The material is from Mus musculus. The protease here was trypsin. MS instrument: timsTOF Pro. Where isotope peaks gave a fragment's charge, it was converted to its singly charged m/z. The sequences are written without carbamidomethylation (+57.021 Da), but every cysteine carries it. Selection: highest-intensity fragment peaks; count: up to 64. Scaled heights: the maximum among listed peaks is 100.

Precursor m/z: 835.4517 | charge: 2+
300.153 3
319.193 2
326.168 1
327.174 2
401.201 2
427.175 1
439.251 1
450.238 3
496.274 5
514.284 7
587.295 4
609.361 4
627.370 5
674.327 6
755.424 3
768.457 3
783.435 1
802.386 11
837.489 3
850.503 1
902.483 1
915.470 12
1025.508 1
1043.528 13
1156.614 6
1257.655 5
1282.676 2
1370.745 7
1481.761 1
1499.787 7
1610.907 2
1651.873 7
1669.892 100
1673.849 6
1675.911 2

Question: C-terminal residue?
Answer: Lysine [K].

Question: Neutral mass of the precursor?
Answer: 1668.889 Da, which is the difference m/z − 1.00728 multiplied by 2.

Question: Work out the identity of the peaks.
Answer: 319.193 is y3 +ATK, 450.238 is y4 +M, 587.295 is y5 +H, 674.327 is y6 +S, 802.386 is y7 +Q, 915.470 is y8 +I, 1043.528 is y9 +Q, 1156.614 is y10 +L, 1257.655 is y11 +T, 1370.745 is y12 +L, 1499.787 is y13 +E, 300.153 is b3 +GIE, 514.284 is b5 +LT, 627.370 is b6 +L, 755.424 is b7 +Q, 1025.508 is y9-H2O, 496.274 is b5-H2O, 609.361 is b6-H2O, 850.503 is b8-H2O, 1669.892 is p, 427.175 is int(SHMA)

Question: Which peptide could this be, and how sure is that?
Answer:
1) GIELTLQIQSHMATK	0.99

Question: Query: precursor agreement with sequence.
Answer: From the calculated m/z, 835.4507, an error of +1.2 ppm follows.

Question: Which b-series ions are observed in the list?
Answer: b3, b5, b6 and b7.

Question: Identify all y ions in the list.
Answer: y3, y4, y5, y6, y7, y8, y9, y10, y11, y12 and y13.

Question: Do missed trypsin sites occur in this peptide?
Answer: No missed cleavages.